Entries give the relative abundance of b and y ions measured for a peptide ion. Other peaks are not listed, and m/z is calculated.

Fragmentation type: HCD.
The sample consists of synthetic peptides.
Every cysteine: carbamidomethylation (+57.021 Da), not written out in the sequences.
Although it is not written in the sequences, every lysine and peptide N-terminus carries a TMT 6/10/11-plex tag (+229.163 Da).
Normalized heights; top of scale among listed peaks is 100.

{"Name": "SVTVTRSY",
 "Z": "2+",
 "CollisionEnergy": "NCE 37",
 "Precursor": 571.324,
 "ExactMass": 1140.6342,
 "peakList": [[317.202, 47, "b1"], [416.271, 36, "b2"], [425.214, 11, "y3"], [517.318, 100, "b3"], [526.262, 20, "y4"], [616.387, 84, "b4"], [625.330, 15, "y5"], [717.434, 77, "b5"], [726.378, 59, "y6"], [825.446, 39, "y7"]]}

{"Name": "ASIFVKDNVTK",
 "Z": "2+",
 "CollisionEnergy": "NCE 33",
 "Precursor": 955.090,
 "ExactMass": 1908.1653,
 "peakList": [[301.207, 30, "b1"], [376.276, 56, "y1"], [388.239, 34, "b2"], [477.323, 42, "y2"], [501.323, 38, "b3"], [552.863, 5, "b6²⁺"], [576.392, 13, "y3"], [581.863, 15, "y6²⁺"], [610.376, 34, "b7²⁺"], [631.398, 14, "y7²⁺"], [648.392, 40, "b4"], [667.398, 14, "b8²⁺"], [690.435, 100, "y4"], [704.932, 22, "y8²⁺"], [716.932, 10, "b9²⁺"], [747.460, 28, "b5"], [761.474, 11, "y9²⁺"], [767.456, 18, "b10²⁺"], [804.990, 33, "y10²⁺"], [805.462, 42, "y5"], [1104.718, 22, "b6"], [1162.720, 32, "y6"], [1219.745, 56, "b7"], [1261.788, 12, "y7"], [1333.788, 14, "b8"], [1408.856, 25, "y8"], [1432.856, 16, "b9"], [1533.904, 8, "b10"], [1608.973, 8, "y10"]]}

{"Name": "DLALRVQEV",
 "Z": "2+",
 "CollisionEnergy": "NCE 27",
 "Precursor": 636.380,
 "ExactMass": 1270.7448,
 "peakList": [[118.086, 3, "y1"], [247.129, 7, "y2"], [345.197, 63, "b1"], [375.187, 8, "y3"], [399.755, 30, "b5²⁺"], [449.290, 8, "b6²⁺"], [458.281, 16, "b2"], [474.256, 4, "y4"], [513.319, 20, "b7²⁺"], [529.318, 28, "b3"], [577.840, 100, "b8²⁺"], [630.357, 10, "y5"], [642.402, 17, "b4"], [743.441, 8, "y6"], [814.478, 15, "y7"], [927.562, 37, "y8"], [1025.630, 4, "b7"]]}

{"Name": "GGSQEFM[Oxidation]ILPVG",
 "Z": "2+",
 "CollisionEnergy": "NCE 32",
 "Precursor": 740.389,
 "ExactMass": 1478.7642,
 "peakList": [[175.108, 7, "y2"], [272.160, 100, "y3"], [385.245, 9, "y4"], [431.245, 4, "b3"], [559.304, 14, "b4"], [688.346, 72, "b5"], [835.415, 56, "b6"], [982.450, 99, "b7"], [1095.534, 70, "b8"], [1208.618, 65, "b9"]]}